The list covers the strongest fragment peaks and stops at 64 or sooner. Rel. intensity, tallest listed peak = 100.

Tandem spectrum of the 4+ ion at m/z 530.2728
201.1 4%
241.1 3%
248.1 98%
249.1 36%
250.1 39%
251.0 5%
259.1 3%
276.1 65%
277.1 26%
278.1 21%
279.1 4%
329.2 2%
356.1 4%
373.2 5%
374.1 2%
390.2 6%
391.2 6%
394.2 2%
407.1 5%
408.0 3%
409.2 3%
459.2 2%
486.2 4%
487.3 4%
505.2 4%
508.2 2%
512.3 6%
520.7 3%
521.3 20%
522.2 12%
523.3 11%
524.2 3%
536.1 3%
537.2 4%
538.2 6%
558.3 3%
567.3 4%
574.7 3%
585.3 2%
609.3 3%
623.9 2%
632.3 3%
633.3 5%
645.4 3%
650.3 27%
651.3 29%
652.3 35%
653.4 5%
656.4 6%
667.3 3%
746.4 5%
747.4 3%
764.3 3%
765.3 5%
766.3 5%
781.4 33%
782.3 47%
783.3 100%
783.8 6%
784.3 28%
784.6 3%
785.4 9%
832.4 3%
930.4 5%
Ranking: {"SRLEVAEAEEEETSIKAAR": "90%"}
PTMs: none | Formula: C87H148N26O35 | Theoretical neutral mass: 2117.0600 Da | Mass error: +1.0 ppm | Explained intensity: 7% | Backbone bonds with an ion: 7 of 18 | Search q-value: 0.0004 | Source protein: WD repeat-containing protein 46 (WDR46, O15213) | Taxon: Homo sapiens | Neutral mass: 2117.062 Da
Annotated peaks: 486.2: b4, 585.3: b5, 645.4: y6, 656.4: b6, 667.3: y12++, 746.4: y7, 747.4: y7 isotope, 781.4: b14++

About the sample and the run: The sample originates from Homo sapiens. Proteolytic enzyme: trypsin. These are HCD spectra acquired on LTQ Orbitrap. Low-resolution MS/MS; allow 0.5 m/z on fragment masses.